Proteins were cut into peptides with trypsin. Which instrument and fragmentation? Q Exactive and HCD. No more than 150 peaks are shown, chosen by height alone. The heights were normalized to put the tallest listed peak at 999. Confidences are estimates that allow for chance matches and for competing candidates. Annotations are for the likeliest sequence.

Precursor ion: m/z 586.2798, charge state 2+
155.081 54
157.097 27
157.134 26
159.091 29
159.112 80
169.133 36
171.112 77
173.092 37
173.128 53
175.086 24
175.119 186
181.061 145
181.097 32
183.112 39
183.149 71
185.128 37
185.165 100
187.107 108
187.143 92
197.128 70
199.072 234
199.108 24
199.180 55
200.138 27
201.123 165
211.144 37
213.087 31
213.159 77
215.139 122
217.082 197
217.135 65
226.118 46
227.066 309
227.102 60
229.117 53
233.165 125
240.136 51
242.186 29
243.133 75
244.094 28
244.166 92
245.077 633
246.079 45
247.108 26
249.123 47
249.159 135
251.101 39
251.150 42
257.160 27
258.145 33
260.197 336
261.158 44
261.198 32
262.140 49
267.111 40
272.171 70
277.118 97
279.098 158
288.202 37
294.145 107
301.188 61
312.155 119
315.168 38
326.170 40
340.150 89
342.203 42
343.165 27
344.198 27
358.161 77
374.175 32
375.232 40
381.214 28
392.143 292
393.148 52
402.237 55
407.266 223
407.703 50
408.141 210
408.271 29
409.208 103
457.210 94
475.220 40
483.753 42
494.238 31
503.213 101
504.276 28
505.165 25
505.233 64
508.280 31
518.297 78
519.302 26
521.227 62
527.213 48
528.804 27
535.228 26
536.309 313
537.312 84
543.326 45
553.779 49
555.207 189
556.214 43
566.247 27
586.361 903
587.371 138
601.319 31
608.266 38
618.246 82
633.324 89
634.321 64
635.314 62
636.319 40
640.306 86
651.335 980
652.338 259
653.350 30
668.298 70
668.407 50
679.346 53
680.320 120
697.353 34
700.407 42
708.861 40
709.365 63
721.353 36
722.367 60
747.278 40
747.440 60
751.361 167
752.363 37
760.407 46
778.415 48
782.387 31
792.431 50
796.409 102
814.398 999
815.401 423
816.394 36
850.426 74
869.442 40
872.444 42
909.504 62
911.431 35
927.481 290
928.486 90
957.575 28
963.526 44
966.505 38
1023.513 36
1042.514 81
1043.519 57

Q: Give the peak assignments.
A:
260.197 y2
407.266 y3
536.309 y4
651.335 y5
326.170 y5(2+)
814.398 y6
407.703 y6(2+)
927.481 y7
1042.514 y8
245.077 b2
358.161 b3
521.227 b4
242.186 y2-H2O
518.297 y4-H2O
633.324 y5-H2O
227.066 b2-H2O
340.150 b3-H2O
503.213 b4-H2O
618.246 b5-H2O
747.278 b6-H2O
217.082 a2
201.123 int(DL-CO)
229.117 int(DL)
233.165 int(FI-CO)
249.123 int(EF-CO)
251.101 int(YD-CO)
261.158 int(FI)
277.118 int(EF)
279.098 int(YD)
392.143 int(DEF)
408.141 int(YDE)
505.233 int(DEFI)
555.207 int(YDEF)
246.079 b2 M+1
261.198 y2 M+1
393.148 int(DEF) M+1
408.271 y3 M+1
519.302 y4-H2O M+1
537.312 y4 M+1
556.214 int(YDEF) M+1
652.338 y5 M+1
815.401 y6 M+1
928.486 y7 M+1
1043.519 y8 M+1

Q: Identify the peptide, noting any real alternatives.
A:
#1 EDLYDEFIK	99%

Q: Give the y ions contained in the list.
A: y2, y3, y4, y5, y6, y7 and y8.

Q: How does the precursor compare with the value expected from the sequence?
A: Calculation gives m/z 586.2795, hence an error of +0.5 ppm.

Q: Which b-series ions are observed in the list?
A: b2, b3 and b4.